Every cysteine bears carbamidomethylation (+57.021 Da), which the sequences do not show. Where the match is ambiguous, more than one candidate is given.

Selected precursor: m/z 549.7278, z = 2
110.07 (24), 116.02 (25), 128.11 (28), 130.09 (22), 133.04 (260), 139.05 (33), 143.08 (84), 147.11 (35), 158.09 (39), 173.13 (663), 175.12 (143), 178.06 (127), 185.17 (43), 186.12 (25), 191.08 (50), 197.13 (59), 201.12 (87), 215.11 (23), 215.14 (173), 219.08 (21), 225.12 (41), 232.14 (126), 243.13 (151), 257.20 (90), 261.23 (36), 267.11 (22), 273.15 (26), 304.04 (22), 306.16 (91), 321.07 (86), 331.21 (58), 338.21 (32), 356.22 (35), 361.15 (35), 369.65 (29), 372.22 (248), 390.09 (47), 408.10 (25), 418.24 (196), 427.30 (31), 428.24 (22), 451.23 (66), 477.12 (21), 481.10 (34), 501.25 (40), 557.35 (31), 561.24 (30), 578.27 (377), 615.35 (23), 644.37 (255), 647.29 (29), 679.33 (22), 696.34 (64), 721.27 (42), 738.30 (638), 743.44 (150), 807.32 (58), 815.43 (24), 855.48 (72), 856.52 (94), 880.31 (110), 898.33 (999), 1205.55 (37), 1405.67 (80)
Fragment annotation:
y1 175.12
y2 232.14
y3 331.21
y4 418.24
y5 578.27
y6 738.30
y6^2+ 369.65
y7 898.33
b2 201.12
b3 361.15
y1-NH3 158.09
y2-NH3 215.11
y5-NH3 561.24
y6-NH3 721.27
a2 173.13
CC internal 321.07
CCS-H2O internal 390.09
CCS internal 408.10
CCC internal 481.10
Imm-C(cam) 133.04
Call: SLCCCSVGR, probability 99%
Mods: only the fixed ones | Theoretical neutral mass: 1097.4416 Da | Matched intensity: 59% | Cleavages seen: 7 of 8 | Protein: Fibrillin-2 (LOC100577456, A0A7M7MRJ5) | Position in protein: 986-994 | Organism: Apis mellifera | Order not fixed by the main ion series: S1-L2
Looks chimeric with: ELLVSGKPQK, 2+, precursor 549.83. Ions: y1 147.11, b2 243.13, b3 356.22, y3 372.22, y6 644.37, y7 743.44, y8 856.52

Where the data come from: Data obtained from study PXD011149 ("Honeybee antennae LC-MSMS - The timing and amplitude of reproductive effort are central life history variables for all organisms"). The sample analysed here came from Apis mellifera. Digestion enzyme: trypsin. Acquired on Q Exactive.